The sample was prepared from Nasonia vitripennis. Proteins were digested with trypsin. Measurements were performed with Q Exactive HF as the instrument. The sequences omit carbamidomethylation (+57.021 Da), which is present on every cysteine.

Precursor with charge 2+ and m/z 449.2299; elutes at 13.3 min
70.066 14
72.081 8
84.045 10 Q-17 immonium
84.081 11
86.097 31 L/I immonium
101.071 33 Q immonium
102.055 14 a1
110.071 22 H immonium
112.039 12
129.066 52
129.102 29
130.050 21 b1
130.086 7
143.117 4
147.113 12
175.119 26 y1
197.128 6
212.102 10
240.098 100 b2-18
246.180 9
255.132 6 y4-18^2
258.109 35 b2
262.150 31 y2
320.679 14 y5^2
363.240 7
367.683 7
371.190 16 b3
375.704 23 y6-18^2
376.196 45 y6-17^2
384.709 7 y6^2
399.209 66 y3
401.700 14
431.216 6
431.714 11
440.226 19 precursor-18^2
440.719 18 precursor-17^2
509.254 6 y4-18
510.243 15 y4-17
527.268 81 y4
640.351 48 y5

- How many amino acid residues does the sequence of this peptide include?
  Number of residues: 7.

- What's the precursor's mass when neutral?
  896.445 Da, found by subtracting 1.00728 from the m/z and multiplying the difference by 2.

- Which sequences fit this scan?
  [+42.0106]-SQLQHSR - 99%

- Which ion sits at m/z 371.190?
  That's b3 at m/z 371.190, in other words the first 3 residues (SQL), charge 1+.

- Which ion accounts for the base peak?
  m/z 240.098 is labelled b2-18, which refers to the first 2 residues (SQ), charge 1+ after loss of water.

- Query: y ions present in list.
  y1, y2, y3, y4, y5 and y6.